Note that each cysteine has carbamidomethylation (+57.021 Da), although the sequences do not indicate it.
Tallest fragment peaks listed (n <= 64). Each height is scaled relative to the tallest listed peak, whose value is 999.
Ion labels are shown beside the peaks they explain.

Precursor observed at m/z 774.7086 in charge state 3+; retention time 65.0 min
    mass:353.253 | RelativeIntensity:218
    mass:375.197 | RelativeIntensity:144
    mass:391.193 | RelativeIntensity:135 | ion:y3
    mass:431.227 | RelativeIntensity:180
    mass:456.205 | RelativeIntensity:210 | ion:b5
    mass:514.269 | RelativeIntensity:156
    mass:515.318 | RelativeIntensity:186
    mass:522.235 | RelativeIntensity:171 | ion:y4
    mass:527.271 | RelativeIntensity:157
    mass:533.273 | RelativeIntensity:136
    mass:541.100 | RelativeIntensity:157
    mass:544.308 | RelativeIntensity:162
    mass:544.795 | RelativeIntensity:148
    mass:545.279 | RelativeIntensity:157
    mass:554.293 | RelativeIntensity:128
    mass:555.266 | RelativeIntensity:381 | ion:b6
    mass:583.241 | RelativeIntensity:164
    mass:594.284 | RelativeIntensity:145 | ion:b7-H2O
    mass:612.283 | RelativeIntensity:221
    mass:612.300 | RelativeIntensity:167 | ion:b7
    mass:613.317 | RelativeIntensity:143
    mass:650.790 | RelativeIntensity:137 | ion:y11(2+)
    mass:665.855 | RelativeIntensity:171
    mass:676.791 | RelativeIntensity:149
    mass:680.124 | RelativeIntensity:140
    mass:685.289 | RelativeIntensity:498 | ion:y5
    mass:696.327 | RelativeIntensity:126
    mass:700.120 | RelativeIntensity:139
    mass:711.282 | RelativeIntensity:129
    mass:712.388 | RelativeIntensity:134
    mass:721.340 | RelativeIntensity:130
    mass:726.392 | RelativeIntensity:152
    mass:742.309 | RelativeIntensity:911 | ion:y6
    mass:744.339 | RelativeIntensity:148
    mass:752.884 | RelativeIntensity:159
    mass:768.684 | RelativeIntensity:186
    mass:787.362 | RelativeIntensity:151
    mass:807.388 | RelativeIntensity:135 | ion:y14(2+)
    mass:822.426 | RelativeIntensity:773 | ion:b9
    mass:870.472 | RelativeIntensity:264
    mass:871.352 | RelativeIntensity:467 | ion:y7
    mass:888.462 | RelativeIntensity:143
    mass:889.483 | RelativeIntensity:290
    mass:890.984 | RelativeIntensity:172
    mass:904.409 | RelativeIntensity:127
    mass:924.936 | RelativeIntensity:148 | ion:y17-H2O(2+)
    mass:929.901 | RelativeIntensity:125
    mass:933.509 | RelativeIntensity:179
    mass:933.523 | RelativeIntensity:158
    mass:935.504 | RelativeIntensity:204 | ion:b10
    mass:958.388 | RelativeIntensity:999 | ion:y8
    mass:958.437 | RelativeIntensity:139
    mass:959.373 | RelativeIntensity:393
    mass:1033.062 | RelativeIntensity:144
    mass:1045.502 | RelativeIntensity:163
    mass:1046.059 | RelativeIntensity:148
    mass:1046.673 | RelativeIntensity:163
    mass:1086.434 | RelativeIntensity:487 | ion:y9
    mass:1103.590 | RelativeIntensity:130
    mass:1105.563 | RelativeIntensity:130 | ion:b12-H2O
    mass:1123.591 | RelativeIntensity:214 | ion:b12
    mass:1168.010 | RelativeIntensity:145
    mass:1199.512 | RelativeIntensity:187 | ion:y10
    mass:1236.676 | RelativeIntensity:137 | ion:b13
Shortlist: {"TEGPAVGPLISTLQSEGYMSER": "99%"}
Modified residues: none
Backbone bonds with an ion: 15 of 21
Residues the ladder does not order: T1-A5, S20-R22

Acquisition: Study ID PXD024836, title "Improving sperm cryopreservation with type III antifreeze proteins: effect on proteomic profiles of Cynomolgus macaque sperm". The sample: organism: Macaca fascicularis; material: sperm. Enzyme used for proteolysis: trypsin. The peptides were measured on timsTOF Pro.